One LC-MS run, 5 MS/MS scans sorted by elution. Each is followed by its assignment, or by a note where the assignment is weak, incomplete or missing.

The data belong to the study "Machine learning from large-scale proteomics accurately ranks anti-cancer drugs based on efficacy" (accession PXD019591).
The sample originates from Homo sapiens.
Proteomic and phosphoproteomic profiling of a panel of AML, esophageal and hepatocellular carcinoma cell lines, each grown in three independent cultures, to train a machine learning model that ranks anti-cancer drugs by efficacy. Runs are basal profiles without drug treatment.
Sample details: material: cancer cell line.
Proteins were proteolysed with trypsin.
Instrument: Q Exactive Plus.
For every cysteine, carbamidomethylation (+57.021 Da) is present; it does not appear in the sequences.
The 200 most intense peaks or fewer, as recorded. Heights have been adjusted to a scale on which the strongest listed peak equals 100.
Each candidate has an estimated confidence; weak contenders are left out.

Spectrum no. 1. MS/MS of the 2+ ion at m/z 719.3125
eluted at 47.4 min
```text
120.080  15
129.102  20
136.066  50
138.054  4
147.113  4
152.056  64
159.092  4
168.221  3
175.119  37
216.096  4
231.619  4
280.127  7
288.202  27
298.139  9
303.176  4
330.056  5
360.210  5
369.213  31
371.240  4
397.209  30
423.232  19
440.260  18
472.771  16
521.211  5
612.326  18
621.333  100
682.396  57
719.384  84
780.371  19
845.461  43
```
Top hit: [Gln->pyro-Glu]-QSVVYGGKS[Phospho]T[Phospho]IR
Assignment confidence: 75%
Next best: [Gln->pyro-Glu]-QSVVY[Phospho]GGKST[Phospho]IR (confidence 15%); [Gln->pyro-Glu]-QSVVY[Phospho]GGKS[Phospho]TIR (confidence 5%)
Positional isomers that this scan does not fully resolve.
Taxon: Homo sapiens
Marked peaks under the best match:
- y1, 175.119
- y2, 288.202
- y8++, 521.211
- b3, 298.139
- b4, 397.209
- y3-H3PO4, 371.240
- y7-H3PO4, 780.371
- b3-H2O, 280.127
- a4, 369.213

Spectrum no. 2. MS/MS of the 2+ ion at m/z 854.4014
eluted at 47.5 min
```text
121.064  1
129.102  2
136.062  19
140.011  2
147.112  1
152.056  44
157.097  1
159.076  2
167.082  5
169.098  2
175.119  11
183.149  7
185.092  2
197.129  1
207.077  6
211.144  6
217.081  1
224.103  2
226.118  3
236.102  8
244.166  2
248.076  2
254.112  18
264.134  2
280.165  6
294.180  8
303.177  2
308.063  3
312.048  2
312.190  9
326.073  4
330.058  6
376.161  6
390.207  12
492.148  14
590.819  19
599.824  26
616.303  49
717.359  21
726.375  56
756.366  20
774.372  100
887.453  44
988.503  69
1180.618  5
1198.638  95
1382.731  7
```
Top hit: ASS[Phospho]PSPLTIGTPESQR
Assignment confidence: 99%
Matched intensity: 82% | Taxon: Homo sapiens
Marked peaks:
- y1, 175.119
- y2, 303.177
- y3, 390.207
- y5, 616.303
- y6, 717.359
- y7, 774.372
- y8, 887.453
- y9, 988.503
- y11, 1198.638
- y11++, 599.824
- y13, 1382.731
- b2, 159.076
- b3, 326.073
- y7-H2O, 756.366
- y11-H2O, 1180.618
- y11-H2O++, 590.819
- y14-H3PO4++, 726.375
- b3-H2O, 308.063
- b5-H2O, 492.148
- internal-PS-CO, 157.097
- internal-PS-H2O, 167.082
- internal-PL-CO, 183.149
- internal-PS, 185.092
- internal-PL, 211.144
- internal-ES, 217.081
- internal-PLT-H2O, 294.180
- internal-PLT, 312.190

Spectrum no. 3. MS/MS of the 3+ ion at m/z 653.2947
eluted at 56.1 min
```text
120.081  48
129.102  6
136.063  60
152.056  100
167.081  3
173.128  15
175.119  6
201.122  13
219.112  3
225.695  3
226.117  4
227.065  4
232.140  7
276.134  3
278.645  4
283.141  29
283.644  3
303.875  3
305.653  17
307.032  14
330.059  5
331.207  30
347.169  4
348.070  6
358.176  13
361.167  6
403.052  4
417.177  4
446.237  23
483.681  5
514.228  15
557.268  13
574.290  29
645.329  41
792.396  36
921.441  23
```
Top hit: LSPPYSS[Phospho]PQEFAQDVGR
Assignment confidence: 65%
Next best: LSPPYS[Phospho]SPQEFAQDVGR (confidence 25%); LSPPY[Phospho]SSPQEFAQDVGR (confidence 5%)
Positional isomers that this scan does not fully resolve.
Taxon: Homo sapiens
Marked peaks under the best match:
- y1, 175.119
- y2, 232.140
- y3, 331.207
- y4, 446.237
- y5, 574.290
- y7, 792.396
- y8, 921.441
- b2, 201.122
- b6, 645.329
- y5-NH3, 557.268
- y5-H2O++, 278.645
- a2, 173.128
- internal-FA, 219.112
- internal-PQ, 226.117
- internal-FAQ, 347.169
- internal-PPY, 358.176
- imm. F, 120.081

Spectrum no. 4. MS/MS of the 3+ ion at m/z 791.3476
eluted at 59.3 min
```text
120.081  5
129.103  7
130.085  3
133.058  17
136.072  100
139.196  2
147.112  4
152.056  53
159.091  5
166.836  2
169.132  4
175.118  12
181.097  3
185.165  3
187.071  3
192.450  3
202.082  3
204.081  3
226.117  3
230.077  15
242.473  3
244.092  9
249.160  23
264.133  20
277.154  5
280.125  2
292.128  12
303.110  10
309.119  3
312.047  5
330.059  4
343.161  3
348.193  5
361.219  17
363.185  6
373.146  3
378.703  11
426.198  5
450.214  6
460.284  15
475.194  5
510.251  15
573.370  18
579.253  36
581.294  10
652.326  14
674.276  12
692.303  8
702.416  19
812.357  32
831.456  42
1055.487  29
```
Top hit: YQNLS[Phospho]PVGSGAYGSVCAAFDTK
Assignment confidence: 70%
Next best: YQNLSPVGSGAY[Phospho]GSVCAAFDTK (confidence 10%); YQNLSPVGS[Phospho]GAYGSVCAAFDTK (confidence 5%); other (confidence 15%)
Positional isomers that this scan does not fully resolve.
Taxon: Homo sapiens
Marked peaks under the best match:
- y1, 147.112
- y3, 363.185
- y4, 510.251
- y5, 581.294
- y6, 652.326
- y7, 812.357
- y10, 1055.487
- b2, 292.128
- y1-H2O, 129.103
- y1-NH3, 130.085
- a2, 264.133
- internal-GSG, 202.082
- internal-CAA, 303.110
- imm. F, 120.081

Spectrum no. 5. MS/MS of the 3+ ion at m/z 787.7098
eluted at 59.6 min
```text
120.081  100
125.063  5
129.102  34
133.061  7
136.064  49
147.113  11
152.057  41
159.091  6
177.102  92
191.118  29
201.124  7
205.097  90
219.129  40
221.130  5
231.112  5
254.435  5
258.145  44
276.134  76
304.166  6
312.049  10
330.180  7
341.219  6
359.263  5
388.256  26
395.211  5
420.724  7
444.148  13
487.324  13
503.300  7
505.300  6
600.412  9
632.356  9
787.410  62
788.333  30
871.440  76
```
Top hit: GFAFVTFDDHDS[Phospho]VDKIVIQK
Assignment confidence: 80%
Next best: GFAFVT[Phospho]FDDHDSVDKIVIQK (confidence 5%)
Positional isomers that this scan does not fully resolve.
Marked peaks under the best match:
- y1, 147.113
- y3, 388.256
- y4, 487.324
- y5, 600.412
- b2, 205.097
- b3, 276.134
- y1-H2O, 129.102
- y2-NH3, 258.145
- y11-H3PO4++, 632.356
- y15-H3PO4++, 871.440
- a2, 177.102
- internal-VT, 201.124
- internal-VIQ, 341.219
- imm. F, 120.081